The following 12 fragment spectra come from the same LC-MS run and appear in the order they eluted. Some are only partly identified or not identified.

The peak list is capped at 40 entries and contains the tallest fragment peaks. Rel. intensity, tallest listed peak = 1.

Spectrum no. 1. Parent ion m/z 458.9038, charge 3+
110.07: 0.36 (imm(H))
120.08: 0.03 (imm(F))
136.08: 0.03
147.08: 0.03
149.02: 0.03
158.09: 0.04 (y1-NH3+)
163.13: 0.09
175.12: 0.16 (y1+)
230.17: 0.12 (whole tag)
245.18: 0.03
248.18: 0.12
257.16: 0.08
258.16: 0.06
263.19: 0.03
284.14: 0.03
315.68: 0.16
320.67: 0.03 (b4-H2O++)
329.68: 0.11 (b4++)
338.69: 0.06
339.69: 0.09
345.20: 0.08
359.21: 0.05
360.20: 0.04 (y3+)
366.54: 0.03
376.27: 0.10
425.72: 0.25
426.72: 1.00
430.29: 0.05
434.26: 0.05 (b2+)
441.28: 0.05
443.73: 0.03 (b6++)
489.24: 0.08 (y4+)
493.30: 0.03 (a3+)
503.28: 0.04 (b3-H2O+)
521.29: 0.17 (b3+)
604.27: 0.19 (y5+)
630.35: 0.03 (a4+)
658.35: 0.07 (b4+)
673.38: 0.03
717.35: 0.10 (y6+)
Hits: {"(+229.16)-GFSHIDEQGR": "firm, 99%"}

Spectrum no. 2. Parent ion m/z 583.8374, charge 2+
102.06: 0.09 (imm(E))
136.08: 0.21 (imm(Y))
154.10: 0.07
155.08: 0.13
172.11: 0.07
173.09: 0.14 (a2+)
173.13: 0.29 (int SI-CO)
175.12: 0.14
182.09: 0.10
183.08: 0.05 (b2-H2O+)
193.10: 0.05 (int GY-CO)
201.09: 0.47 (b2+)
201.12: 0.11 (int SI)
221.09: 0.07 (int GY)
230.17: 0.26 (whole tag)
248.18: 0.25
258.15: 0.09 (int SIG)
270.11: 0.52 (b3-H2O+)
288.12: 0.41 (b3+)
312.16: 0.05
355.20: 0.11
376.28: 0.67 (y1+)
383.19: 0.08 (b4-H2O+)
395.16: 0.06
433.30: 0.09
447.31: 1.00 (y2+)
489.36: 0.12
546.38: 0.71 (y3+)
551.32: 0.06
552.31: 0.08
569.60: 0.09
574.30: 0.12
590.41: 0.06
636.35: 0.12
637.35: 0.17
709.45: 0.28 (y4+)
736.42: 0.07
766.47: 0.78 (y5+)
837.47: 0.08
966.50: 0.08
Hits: {"AESIGYVAK(+229.16)": "firm, 99%"}

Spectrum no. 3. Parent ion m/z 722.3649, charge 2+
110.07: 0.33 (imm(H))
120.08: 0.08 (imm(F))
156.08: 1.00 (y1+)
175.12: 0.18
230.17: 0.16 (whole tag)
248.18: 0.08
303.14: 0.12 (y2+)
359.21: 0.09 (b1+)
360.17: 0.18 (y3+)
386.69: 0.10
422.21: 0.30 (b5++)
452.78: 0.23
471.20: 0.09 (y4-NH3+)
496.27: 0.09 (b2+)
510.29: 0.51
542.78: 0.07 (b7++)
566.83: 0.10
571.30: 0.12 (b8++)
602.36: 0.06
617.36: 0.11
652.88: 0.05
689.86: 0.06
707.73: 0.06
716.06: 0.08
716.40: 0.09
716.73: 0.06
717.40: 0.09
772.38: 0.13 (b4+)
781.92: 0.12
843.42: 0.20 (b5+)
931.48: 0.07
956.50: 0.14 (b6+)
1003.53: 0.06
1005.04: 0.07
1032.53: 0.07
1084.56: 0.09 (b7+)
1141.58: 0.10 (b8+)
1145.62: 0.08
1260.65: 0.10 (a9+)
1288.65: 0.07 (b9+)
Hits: {"(+229.16)-EHFEAIQGFH": "firm, 99%"}

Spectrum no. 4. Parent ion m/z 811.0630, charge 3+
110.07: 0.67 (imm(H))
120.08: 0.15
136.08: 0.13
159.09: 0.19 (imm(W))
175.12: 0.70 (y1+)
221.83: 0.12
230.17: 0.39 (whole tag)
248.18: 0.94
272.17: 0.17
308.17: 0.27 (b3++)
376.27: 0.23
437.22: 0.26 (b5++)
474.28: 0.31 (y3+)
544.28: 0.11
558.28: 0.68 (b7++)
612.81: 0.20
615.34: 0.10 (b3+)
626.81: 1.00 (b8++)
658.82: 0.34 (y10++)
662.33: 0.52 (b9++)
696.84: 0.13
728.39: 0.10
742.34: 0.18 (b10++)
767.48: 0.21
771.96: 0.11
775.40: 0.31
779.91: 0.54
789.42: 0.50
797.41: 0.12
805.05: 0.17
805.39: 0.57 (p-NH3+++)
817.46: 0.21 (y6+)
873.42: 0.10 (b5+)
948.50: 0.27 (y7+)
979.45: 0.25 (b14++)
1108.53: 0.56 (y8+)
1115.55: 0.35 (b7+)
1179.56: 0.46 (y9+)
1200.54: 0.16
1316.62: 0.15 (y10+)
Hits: {"(+229.16)-NRDEEIEHAC(+57.02)MTLEWLR": "firm, 99%"}

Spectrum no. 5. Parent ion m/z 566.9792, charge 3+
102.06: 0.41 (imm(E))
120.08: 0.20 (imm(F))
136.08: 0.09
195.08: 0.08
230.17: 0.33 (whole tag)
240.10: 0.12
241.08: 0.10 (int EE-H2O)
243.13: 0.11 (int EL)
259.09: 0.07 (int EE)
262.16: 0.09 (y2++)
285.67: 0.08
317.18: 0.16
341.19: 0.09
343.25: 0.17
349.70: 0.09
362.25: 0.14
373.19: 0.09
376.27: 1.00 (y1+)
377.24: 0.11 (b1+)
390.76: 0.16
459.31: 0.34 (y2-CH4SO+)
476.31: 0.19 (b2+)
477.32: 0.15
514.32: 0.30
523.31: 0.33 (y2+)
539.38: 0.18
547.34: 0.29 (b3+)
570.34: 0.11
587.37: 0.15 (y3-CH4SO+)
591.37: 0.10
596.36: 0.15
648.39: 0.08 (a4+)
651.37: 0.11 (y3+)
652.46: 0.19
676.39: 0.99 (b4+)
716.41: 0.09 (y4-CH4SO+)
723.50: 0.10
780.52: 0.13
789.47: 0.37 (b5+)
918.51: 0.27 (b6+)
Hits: {"(+229.16)-FVAELEEQM(+15.99)K(+229.16) selected as M+1": "firm, 99%"}

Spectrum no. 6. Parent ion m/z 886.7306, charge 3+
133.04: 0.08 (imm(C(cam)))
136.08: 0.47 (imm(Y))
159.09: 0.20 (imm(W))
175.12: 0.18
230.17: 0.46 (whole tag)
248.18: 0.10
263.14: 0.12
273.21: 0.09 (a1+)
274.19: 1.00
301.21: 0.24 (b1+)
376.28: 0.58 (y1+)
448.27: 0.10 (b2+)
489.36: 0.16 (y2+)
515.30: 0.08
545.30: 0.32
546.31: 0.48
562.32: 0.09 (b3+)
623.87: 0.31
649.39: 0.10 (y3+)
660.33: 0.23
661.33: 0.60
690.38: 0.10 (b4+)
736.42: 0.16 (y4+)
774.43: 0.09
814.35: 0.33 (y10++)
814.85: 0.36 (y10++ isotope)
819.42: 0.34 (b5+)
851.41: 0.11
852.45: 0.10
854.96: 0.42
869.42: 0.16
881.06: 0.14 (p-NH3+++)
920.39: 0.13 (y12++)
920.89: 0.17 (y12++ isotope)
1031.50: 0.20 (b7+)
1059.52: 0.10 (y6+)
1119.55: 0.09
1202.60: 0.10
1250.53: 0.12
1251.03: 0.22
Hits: {"(+229.16)-AFNQEPDAC(+57.02)WEC(+57.02)YSC(+57.02)IK(+229.16) and a sodium ion in place of a proton (+21.982 Da), position not fixed by the fragments": "good, 90%"}

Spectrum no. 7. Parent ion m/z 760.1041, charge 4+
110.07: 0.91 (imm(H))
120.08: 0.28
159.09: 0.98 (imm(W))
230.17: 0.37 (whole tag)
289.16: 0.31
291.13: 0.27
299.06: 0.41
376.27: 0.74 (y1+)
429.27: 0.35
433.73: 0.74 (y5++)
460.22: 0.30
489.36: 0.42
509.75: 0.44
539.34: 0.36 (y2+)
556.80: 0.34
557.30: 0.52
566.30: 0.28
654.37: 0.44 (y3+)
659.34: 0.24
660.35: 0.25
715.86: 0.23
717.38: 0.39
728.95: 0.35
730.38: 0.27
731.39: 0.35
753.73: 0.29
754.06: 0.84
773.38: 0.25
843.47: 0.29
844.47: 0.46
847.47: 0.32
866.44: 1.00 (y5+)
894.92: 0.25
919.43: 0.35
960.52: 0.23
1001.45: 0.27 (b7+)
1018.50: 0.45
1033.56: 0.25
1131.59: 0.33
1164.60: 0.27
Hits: {"(+229.16)-HSGC(+57.02)C(+57.02)GIWVSGPDEDWVPDDYK(+229.16)": "tentative, 60%"}

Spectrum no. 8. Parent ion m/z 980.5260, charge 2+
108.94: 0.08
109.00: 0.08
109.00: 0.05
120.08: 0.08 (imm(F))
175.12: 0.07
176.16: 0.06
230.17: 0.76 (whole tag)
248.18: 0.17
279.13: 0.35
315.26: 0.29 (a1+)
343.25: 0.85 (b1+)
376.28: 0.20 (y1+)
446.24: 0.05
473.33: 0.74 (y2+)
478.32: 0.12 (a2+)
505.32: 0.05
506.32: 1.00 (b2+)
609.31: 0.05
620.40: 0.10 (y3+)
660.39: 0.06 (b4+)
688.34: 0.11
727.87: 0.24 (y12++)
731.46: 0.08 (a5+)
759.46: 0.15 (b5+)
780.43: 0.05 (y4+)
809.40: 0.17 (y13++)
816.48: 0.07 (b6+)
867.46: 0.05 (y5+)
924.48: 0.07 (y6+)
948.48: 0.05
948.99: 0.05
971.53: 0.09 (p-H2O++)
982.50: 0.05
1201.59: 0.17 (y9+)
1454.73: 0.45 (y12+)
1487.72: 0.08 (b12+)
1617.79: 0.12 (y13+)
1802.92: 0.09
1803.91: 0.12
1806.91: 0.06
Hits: {"(+229.16)-IYPGVGYGGSC(+57.02)FPK(+229.16)": "firm, 99%"}

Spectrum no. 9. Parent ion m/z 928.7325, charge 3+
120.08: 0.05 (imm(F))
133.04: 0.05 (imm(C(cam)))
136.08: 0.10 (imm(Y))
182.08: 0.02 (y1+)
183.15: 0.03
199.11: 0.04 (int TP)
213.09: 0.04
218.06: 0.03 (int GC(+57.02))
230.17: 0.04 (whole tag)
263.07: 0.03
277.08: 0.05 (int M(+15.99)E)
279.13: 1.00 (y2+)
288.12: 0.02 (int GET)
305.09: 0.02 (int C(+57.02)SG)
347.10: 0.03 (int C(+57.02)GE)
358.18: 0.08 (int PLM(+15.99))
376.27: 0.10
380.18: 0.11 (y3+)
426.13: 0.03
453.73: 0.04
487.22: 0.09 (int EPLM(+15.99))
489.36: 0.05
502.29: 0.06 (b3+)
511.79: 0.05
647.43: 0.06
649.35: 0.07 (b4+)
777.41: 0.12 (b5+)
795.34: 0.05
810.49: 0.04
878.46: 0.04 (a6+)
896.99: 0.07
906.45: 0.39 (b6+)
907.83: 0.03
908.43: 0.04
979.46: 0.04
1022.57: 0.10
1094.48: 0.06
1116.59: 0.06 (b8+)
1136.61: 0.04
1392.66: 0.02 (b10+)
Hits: {"(+229.16)-GSQFQEPLM(+15.99)EFSGAC(+57.02)SGC(+57.02)GETPY": "good, 90%"}

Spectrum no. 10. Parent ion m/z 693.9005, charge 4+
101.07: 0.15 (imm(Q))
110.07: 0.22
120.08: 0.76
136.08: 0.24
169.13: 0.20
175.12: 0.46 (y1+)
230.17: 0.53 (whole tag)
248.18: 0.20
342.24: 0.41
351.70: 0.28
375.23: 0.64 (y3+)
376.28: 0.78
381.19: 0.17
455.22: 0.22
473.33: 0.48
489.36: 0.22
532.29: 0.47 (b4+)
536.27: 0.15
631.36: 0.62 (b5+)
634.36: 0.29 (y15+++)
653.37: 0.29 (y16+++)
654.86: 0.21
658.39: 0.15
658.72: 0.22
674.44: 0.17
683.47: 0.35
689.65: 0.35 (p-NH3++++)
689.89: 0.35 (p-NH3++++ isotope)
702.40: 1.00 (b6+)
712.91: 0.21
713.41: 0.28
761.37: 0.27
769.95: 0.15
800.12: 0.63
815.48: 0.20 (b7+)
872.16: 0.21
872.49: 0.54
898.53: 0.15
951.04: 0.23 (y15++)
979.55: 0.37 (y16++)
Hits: {"(+229.16)-SSGAVAIGPVLQGLNK(+229.16)PVNDLSR + a sodium ion in place of a proton (+21.982 Da) (site open)": "tentative, 40%"}

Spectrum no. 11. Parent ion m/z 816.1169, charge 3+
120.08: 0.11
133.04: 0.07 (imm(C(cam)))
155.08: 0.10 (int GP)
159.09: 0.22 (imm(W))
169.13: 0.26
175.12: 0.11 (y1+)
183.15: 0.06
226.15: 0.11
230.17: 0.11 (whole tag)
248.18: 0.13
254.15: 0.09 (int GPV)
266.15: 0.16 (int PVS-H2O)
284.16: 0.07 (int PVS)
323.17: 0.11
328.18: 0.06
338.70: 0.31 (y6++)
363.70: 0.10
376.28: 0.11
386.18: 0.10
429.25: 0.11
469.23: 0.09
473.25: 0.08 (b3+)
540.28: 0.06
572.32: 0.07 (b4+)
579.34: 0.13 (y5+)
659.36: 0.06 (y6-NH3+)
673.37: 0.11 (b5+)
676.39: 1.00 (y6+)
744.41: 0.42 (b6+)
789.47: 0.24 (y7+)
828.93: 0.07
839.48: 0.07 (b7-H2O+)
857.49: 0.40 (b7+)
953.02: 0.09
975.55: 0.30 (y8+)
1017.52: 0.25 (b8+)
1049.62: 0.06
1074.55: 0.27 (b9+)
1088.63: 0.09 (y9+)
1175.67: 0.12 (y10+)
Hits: {"(+229.16)-GADVTAIC(+57.02)GPVSLWLPPGIHR selected as M+1": "firm, 99%"}

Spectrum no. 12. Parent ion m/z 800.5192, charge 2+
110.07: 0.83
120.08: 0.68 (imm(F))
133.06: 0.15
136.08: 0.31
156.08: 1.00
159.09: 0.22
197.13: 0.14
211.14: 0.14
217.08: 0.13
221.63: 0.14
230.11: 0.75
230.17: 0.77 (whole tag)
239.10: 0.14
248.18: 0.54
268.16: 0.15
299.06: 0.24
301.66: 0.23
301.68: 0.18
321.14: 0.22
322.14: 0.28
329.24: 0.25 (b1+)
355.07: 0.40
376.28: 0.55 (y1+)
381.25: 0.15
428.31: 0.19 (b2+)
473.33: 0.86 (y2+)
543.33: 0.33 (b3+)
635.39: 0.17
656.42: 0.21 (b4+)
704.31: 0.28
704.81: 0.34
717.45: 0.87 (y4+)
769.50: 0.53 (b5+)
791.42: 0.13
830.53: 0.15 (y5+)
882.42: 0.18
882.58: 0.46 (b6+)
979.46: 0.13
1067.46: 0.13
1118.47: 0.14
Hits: {"(+229.16)-VVDLLIPFPK(+229.16) selected as M+1": "firm, 99%"}

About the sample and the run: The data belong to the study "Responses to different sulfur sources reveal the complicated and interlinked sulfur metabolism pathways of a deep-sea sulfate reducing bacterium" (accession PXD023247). Species: Oceanidesulfovibrio marinus. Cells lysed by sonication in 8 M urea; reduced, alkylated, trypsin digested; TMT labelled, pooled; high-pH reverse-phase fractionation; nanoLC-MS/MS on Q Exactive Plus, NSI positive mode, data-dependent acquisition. Sample conditions: run type: fraction series; strain: CS1; material: cells. Peptides were produced with trypsin as the protease. Instrument: Q Exactive Plus (fragmentation by HCD).